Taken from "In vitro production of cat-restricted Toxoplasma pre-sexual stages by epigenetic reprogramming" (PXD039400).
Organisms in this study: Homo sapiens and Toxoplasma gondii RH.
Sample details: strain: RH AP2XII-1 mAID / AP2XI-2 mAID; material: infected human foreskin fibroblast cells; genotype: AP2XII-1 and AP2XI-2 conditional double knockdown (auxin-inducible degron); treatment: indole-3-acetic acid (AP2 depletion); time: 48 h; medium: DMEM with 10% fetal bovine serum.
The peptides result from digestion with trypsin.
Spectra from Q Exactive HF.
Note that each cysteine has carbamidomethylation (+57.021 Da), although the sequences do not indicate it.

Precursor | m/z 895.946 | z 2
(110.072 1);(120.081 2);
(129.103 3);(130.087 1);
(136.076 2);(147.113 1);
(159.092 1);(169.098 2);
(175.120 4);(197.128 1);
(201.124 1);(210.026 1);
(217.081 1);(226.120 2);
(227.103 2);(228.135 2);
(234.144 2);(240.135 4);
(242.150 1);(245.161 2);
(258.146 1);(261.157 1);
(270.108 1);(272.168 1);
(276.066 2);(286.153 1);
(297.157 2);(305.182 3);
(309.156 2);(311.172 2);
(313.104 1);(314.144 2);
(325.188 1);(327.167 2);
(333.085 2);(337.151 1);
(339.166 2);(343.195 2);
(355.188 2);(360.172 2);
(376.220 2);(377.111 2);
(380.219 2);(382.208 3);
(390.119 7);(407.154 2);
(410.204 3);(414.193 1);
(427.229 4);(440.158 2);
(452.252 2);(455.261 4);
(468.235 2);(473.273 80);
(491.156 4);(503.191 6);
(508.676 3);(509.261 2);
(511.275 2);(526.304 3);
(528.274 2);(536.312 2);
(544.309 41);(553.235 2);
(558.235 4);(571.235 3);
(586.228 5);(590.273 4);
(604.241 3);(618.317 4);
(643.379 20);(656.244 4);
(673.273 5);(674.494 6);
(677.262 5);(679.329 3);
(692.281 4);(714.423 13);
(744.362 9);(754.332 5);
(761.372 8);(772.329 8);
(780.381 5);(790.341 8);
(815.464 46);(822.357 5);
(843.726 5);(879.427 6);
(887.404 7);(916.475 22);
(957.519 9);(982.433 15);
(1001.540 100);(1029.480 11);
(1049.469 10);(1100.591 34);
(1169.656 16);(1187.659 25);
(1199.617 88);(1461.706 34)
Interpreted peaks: y1 +K at 147.113, y2 +S at 234.144, y3 +A at 305.182, y4 +A at 376.220, y5 +P at 473.273, y6 +A at 544.309, y7 +V at 643.379, y9 +TA at 815.464, y10 +W at 1001.540, b3 +LGG at 228.135, b5 +CD at 503.191, b6 +T at 604.241, b8 +SV at 790.341, y1-H2O at 129.103, y1-NH3 at 130.087, y5-H2O at 455.261, y6-H2O at 526.304, b6-H2O at 586.228, b8-H2O at 772.329, AP internal at 169.098, DT internal at 217.081, APA internal at 240.135, AVA internal at 242.150, CD internal at 276.066, VW internal at 286.153, APAA internal at 311.172, PAAS internal at 327.167, GCD internal at 333.085, CDT internal at 377.111, immonium W at 159.092
Rank 1: LGGCDTSVWTAVAPAASK
Match confidence: high, 99%
Other contenders: none close
Formula: C77H123N21O26S; Backbone bonds with an ion: 12 of 17; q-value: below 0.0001; Protein: Peptidase C78 domain-containing protein (BN1205_038270, B9Q0L1); Residues: 342-359; Species: Toxoplasma gondii; Observed mass: 1789.877 Da; Order not fixed by the main ion series: L1-G3, C4-D5, S7-V8, T10-A11